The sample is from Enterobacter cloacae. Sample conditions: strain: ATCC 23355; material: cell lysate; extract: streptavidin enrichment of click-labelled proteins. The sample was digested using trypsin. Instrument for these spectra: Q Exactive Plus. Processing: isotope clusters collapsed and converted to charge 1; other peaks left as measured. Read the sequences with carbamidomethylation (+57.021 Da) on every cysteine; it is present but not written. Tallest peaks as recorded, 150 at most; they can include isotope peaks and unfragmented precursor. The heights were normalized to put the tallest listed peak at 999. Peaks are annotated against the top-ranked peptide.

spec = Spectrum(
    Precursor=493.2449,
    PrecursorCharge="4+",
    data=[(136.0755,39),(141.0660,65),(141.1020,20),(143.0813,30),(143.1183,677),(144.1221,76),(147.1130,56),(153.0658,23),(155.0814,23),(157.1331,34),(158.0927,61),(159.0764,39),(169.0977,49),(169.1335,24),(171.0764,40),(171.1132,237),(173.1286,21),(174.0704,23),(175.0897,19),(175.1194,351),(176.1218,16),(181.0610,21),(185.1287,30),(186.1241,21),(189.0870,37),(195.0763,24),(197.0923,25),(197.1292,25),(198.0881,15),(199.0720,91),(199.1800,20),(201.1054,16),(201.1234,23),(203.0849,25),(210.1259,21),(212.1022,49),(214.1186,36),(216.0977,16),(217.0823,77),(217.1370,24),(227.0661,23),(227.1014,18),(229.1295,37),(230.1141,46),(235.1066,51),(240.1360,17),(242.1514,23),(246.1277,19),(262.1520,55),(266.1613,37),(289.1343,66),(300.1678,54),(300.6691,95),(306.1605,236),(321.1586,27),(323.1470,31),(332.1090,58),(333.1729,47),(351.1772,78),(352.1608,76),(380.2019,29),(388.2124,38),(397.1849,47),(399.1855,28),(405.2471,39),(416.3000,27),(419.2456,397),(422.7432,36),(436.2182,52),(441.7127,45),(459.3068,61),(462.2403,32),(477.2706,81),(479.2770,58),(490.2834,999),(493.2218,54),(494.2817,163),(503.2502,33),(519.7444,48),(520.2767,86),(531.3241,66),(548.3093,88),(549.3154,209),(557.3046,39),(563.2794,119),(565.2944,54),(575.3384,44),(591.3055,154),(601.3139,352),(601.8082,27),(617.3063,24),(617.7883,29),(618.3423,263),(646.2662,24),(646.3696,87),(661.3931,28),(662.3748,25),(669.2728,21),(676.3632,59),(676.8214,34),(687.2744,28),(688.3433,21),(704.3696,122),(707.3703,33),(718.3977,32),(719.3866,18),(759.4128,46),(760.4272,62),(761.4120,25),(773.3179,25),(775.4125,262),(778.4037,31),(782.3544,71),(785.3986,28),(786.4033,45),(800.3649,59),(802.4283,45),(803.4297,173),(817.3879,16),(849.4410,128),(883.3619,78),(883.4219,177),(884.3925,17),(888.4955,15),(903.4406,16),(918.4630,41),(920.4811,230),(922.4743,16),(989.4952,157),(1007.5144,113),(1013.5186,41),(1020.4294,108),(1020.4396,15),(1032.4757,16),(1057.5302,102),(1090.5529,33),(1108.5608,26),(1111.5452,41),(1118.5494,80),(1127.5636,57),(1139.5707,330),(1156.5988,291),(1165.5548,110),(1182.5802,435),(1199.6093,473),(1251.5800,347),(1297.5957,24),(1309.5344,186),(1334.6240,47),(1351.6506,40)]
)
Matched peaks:
175.1194	y1 +R
306.1605	y2 +M
419.2456	y3 +L
210.1259	y3 2+
490.2834	y4 +A
618.3423	y5 +Q
719.3866	y6 +T
214.1186	b2 +VN
351.1772	b3 +H
479.2770	b4 +K
778.4037	b7 +PAM
849.4410	b8 +A
920.4811	b9 +A
1007.5144	b10 +S
1251.5800	b12 +ED
676.8214	b13 2+ +T
158.0927	y1-NH3
289.1343	y2-NH3
601.3139	y5-NH3
817.3879	y7-NH3
1032.4757	y9-H2O
197.0923	b2-NH3
333.1729	b3-H2O
462.2403	b4-NH3
903.4406	b9-NH3
989.4952	b10-H2O
1118.5494	b11-H2O
617.7883	b12-NH3 2+
1334.6240	b13-H2O
186.1241	a2
212.1022	AAS-H2O internal
230.1141	AAS internal
332.1090	SED internal
176.1218	y1 isotope
Rank 1: VNHKPAMAASEDTQALMR [confident, 99%]
Mods: none | Elemental formula: C81H136N26O27S2 | Monoisotopic mass: 1968.9510 Da | Explained intensity: 35% | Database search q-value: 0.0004 | Source protein: M20 family metallopeptidase (HWQ14_21415, A0A7H8UJM7) | Observed mass: 1968.950 Da | Stretches of unproven order: V1-N2, P5-M7, E11-D12